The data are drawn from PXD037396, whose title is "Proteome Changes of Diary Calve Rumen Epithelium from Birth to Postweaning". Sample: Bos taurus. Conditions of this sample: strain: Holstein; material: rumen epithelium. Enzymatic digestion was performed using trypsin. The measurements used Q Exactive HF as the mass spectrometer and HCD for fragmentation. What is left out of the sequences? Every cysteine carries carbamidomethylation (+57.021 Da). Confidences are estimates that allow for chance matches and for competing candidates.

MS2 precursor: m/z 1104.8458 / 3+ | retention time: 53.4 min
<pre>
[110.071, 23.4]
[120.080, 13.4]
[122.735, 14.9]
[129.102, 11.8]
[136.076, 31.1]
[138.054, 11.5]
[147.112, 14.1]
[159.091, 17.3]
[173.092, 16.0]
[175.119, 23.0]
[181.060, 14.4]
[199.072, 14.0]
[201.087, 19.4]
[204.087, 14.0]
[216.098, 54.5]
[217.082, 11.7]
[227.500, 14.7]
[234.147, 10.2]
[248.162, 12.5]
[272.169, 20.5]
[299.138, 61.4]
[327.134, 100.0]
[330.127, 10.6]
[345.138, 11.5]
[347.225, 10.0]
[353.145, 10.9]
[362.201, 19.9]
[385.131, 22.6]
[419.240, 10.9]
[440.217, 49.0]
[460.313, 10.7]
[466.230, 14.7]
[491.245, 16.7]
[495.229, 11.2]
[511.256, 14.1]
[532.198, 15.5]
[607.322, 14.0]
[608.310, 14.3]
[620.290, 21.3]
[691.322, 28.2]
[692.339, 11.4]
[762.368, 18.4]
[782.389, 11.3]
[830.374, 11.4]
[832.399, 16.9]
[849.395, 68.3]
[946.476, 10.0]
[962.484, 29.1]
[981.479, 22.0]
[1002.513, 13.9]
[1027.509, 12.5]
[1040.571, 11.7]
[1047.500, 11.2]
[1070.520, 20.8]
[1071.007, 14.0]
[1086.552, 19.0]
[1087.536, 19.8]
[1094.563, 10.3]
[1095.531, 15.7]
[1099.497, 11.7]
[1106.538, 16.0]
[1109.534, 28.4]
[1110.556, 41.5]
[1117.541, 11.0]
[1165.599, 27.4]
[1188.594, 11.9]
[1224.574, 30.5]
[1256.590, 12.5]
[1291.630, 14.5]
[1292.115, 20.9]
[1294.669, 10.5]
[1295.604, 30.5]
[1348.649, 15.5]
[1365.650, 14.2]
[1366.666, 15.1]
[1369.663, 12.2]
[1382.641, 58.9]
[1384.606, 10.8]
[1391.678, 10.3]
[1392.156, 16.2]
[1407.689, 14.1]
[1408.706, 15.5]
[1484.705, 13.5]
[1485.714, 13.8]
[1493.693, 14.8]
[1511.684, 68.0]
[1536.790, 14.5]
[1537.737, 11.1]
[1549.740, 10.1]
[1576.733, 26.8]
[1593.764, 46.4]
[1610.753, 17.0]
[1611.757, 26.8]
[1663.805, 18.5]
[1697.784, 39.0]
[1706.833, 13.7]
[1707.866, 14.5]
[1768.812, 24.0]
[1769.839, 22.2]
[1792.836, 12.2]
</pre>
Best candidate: SQEGESIAEEISFLESPNPENKDYEELTK
Est. probability: 90%
Molecular formula: C142H218N34O57
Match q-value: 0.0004
Source protein: Protein sel-1 homolog 1 (SEL1L, F1MGJ5)
Residues: 81-109
Protein's organism: Bos taurus
Measured neutral mass: 3311.516 Da
Identified fragments:
120.080: imm F
129.102: y1-H2O
136.076: imm Y
147.112: y1
199.072: b2-NH3
216.098: b2
248.162: y2
299.138: internal SPN
327.134: b3-H2O
345.138: b3
385.131: b4-NH3
782.389: y6
832.399: y14^2+
1070.520: y18^2+
1291.630: y22^2+
1348.649: y11-NH3
1365.650: y11
1382.641: y24-H2O^2+
1391.678: y24^2+
1484.705: y26^2+
1576.733: y13
1663.805: y14
1792.836: y15
Likely also present: YYLASVESADFISAAEESQK, charge 2, m/z 1104.52; its peaks: b3 440.217, y4 491.245, b4 511.256, y5 620.290, y7 762.368, y8 849.395, y9 962.484, b10 1099.497, y11 1224.574, y14 1511.684, y15 1610.753, y16 1697.784